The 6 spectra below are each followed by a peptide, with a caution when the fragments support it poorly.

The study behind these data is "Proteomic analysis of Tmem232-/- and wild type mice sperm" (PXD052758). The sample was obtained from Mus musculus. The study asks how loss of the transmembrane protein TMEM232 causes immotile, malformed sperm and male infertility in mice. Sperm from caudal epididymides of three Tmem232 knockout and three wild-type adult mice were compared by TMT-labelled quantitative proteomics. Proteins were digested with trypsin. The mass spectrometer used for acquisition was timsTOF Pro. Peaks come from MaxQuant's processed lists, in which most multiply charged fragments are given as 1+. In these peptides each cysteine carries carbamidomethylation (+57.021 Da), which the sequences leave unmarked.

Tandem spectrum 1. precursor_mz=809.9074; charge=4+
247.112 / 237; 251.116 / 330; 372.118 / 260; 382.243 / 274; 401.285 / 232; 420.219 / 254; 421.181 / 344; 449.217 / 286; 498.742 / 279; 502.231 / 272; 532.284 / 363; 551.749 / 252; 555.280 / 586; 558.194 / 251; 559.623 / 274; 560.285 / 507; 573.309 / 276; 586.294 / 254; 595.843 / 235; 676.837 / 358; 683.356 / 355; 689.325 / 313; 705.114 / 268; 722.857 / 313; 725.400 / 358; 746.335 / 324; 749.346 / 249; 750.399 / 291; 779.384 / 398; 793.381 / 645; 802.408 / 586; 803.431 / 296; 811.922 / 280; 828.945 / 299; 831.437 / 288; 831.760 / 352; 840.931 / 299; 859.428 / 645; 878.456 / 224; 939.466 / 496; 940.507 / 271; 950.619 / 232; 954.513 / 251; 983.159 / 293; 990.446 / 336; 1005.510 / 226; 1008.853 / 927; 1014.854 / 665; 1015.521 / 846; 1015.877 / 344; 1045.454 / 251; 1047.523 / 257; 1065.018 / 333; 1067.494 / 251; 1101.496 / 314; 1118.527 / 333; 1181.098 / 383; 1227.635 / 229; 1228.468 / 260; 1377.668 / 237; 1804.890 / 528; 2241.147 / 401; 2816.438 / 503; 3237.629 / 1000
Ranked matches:
1. GHPEPLDLHLGMFLPTLLHQATEEQQER (90%)
Chemical formula: C143H222N40O44S | Intensity explained: 34% | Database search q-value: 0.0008
Annotated peaks:
- 421.18: b4
- 449.22: internal-LGMF
- 498.74: b9^2
- 555.28: b10^2
- 560.29: y4
- 689.33: y5
- 722.86: b13^2
- 746.34: b7
- 779.38: b14^2
- 831.44: a8
- 859.43: b8
- 878.46: b16^2
- 939.47: y24^3
- 990.45: y8
- 1014.85: y26^3
- 1101.50: y9-NH3
- 1118.53: y9
- 1181.10: y20-NH3^2
- 2241.15: y19
- 2816.44: y24

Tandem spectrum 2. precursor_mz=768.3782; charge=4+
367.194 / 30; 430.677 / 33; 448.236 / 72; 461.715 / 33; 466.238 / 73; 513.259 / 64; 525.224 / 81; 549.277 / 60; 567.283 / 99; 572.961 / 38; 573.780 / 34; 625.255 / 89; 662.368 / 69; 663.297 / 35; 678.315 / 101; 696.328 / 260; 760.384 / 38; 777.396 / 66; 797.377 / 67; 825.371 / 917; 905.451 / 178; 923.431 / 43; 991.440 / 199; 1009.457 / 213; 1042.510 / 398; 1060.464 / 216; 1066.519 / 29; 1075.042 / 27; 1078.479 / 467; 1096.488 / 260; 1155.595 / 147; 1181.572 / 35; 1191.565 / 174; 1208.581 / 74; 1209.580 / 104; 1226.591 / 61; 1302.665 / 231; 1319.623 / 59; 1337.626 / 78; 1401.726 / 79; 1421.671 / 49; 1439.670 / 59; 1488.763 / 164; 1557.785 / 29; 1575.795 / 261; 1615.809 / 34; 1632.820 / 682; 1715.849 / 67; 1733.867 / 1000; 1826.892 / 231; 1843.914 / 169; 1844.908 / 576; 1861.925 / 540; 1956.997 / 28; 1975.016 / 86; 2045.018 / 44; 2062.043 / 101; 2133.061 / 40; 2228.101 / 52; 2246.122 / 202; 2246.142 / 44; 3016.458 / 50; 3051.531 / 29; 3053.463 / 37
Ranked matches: no peptide assigned

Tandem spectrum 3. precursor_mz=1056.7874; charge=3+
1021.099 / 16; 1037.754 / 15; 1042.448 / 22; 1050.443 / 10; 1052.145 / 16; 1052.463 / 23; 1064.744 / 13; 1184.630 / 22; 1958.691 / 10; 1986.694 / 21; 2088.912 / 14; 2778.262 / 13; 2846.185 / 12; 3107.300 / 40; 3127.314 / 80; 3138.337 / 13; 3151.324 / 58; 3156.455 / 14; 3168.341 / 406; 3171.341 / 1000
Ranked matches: no reliable match

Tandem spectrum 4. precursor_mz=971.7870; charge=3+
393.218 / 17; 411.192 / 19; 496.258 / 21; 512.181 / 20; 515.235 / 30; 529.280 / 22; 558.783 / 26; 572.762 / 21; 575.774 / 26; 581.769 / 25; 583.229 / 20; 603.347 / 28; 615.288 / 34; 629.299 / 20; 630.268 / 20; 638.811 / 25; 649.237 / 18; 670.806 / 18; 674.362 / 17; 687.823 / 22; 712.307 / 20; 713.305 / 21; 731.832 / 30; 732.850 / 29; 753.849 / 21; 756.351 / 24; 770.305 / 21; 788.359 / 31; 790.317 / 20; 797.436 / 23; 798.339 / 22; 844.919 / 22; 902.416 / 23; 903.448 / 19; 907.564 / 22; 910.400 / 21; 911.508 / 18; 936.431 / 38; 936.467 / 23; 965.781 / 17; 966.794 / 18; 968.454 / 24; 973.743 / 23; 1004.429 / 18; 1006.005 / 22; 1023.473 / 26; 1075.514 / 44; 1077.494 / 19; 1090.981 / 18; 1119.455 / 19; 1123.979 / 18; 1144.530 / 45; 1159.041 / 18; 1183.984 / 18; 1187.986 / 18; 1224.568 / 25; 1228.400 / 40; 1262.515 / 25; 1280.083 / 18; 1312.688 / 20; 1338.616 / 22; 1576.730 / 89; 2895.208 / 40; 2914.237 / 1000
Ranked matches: unknown

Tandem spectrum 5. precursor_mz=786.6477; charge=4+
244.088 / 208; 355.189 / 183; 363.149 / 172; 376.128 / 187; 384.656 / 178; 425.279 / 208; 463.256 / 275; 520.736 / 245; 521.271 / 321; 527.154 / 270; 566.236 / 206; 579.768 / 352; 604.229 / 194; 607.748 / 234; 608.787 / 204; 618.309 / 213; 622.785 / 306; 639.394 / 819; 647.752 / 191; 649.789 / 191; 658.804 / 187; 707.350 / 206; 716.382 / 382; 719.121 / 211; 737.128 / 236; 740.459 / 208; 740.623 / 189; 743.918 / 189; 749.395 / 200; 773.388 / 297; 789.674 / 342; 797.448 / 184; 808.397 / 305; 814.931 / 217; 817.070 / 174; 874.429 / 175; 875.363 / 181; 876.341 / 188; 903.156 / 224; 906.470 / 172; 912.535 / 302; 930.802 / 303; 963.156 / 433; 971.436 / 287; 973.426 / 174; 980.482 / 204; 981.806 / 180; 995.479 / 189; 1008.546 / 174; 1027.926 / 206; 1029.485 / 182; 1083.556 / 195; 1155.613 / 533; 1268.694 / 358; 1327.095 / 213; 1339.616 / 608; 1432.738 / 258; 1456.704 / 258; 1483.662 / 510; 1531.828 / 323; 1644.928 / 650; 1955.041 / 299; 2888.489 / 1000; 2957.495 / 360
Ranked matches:
1. ANAPSCDRLEDLASLVYLNESSVLHTLR (90%)
Chemical formula: C134H219N39O46S | Intensity explained: 22% | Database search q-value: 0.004 | Taxon: Mus musculus
Annotated peaks:
- 463.26: internal-SLVY
- 639.39: y5
- 716.38: y12^2
- 912.54: y8
- 930.80: y24^3
- 963.16: y25^3
- 1155.61: y10
- 1268.69: y11
- 1483.66: b14-NH3

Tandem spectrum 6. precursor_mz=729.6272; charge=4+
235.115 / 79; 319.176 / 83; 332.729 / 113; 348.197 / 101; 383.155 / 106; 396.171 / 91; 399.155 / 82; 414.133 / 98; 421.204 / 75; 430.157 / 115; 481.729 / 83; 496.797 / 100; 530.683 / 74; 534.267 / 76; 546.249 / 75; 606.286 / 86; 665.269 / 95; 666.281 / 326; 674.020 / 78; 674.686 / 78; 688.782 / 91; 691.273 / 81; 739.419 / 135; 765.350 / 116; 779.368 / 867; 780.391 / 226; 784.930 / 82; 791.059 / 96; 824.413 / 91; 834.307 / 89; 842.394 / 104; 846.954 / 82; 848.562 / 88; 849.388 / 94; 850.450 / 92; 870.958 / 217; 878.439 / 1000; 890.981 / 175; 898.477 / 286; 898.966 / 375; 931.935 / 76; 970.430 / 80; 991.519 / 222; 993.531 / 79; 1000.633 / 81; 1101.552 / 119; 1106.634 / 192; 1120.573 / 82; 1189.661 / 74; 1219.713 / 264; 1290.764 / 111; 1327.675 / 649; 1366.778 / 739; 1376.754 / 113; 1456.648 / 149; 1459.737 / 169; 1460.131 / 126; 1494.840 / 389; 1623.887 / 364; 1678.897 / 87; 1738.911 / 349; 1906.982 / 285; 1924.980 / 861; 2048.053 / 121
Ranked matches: none found